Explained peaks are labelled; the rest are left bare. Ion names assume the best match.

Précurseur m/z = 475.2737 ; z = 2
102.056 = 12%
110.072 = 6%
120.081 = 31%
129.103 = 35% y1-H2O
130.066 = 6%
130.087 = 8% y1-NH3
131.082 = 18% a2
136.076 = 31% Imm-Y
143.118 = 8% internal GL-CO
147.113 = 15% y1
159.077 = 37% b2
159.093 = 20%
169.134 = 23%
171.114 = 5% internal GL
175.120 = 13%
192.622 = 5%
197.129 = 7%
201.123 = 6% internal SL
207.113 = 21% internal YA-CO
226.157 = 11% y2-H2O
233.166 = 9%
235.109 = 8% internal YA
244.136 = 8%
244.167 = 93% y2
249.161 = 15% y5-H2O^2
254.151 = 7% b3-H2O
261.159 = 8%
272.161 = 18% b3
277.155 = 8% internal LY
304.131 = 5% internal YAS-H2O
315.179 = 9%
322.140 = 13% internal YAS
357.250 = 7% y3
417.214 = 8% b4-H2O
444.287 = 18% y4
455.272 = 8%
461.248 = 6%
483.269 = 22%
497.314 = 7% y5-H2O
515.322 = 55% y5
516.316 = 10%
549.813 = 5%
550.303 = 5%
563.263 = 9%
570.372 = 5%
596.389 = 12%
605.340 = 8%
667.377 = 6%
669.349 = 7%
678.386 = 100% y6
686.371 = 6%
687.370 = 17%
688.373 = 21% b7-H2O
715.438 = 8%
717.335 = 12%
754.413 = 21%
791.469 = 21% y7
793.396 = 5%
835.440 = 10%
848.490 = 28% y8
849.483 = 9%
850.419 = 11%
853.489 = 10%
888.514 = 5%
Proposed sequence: TGLYASLPK [almost certain]
Monoisotopic mass: 948.5280 Da
Mass error: +5.1 ppm
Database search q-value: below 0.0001
Source protein: Nucleoside triphosphate pyrophosphohydrolase (C3Y92_17625, A0A4P6HQH2)
Precursor neutral mass: 948.533 Da
Residues the ladder does not order: none

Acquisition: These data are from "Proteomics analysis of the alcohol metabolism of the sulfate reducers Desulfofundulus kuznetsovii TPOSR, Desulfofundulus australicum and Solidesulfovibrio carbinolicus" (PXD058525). Sample details: material: cells; genotype: wild type; treatment: electron donor: methanol; dose: 20 mM; medium: sulfate basal medium with cobalt and vitamin B12; time: mid-exponential phase. Proteolytic enzyme: trypsin. Spectra from Orbitrap Exploris 480, fragmentation method HCD.